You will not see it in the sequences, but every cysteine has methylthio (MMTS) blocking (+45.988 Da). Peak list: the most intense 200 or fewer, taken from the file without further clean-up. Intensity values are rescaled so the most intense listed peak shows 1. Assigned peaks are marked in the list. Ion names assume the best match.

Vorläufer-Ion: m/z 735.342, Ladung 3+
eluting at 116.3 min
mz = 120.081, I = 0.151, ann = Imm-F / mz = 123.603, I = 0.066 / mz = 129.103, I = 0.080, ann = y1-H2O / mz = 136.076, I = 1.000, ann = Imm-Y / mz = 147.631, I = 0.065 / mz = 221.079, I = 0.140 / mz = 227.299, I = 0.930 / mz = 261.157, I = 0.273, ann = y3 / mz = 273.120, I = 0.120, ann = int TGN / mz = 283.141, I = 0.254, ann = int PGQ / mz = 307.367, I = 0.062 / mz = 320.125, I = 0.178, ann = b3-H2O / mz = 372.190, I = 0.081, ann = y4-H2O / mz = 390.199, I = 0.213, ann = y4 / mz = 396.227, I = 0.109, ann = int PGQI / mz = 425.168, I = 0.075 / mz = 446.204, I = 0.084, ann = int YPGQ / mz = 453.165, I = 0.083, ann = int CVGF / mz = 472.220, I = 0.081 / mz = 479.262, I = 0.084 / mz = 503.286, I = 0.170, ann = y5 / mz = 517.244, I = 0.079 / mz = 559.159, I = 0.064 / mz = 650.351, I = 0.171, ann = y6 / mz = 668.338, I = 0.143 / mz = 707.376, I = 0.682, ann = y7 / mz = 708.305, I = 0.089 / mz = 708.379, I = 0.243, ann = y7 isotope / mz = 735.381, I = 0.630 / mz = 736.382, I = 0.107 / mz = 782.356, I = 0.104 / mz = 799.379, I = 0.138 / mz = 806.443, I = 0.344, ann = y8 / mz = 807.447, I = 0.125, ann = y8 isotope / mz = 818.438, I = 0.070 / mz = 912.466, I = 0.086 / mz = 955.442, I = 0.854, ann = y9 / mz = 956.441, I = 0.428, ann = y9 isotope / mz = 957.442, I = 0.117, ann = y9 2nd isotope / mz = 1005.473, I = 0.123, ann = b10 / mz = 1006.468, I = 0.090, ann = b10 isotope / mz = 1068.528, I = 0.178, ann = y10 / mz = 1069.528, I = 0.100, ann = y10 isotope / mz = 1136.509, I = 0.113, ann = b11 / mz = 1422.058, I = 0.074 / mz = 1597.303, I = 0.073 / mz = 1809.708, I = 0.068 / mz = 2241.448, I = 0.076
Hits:
- SSYPGQITGNMICVGFLEGGK | fairly high
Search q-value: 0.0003 | Protein's organism: Sus scrofa

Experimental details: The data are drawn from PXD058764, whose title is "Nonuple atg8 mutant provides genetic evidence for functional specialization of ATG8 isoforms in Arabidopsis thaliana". Origin (species): Arabidopsis thaliana. Seedlings in ½ MS or nitrogen-free ½ MS overnight, 50 µM biotin 1 h; streptavidin pull-down, on-bead trypsin digestion; nanoLC C18 120 min gradient, Orbitrap Exploris 480 DDA with FAIMS (CV −45/−60/−75 V). The sample: strain: Col-0; material: seedlings, 7-day-old; extract: streptavidin pull-down of biotinylated proteins, on-bead trypsin digest. Cleaved with trypsin. Tandem mass spectra were obtained on Orbitrap Exploris 480 by means of HCD fragmentation.